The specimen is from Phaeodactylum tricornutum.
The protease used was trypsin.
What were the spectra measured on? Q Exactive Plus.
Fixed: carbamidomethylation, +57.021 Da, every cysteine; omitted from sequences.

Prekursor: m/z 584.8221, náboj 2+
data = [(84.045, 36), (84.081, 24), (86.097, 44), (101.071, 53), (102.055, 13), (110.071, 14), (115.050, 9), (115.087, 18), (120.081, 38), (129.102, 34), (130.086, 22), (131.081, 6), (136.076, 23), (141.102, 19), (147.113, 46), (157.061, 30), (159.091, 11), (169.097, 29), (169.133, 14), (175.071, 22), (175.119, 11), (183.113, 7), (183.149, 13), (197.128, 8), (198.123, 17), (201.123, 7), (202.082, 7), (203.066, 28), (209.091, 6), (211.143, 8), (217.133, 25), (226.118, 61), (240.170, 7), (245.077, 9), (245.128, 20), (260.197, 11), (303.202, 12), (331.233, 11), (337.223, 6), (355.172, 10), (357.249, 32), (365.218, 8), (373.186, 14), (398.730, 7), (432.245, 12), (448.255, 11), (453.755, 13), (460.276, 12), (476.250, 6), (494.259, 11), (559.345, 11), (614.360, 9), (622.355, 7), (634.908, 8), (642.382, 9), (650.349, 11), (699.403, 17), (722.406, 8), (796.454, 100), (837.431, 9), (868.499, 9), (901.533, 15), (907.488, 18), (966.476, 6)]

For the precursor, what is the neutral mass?
1167.630 Da, where the mass equals 2 times (m/z − 1.00728).

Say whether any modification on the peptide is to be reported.
Modifications to report: none.

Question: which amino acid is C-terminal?
Lysine [K].

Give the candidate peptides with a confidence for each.
FPQPGPIEGVK - 99%

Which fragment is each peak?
{"84.045": "imm E-H2O", "84.081": "imm K-NH3", "86.097": "imm L/I", "101.071": "imm Q", "102.055": "imm E", "120.081": "imm F", "129.102": "y1-H2O", "130.086": "y1-NH3", "147.113": "y1", "217.133": "a2", "245.128": "b2", "303.202": "y3", "355.172": "b3-H2O", "365.218": "int(PGPI)", "373.186": "b3", "398.730": "y8^2", "432.245": "y4", "453.755": "y9-H2O^2", "494.259": "int(PGPIE)", "642.382": "y6", "699.403": "y7", "796.454": "y8", "907.488": "y9-NH3"}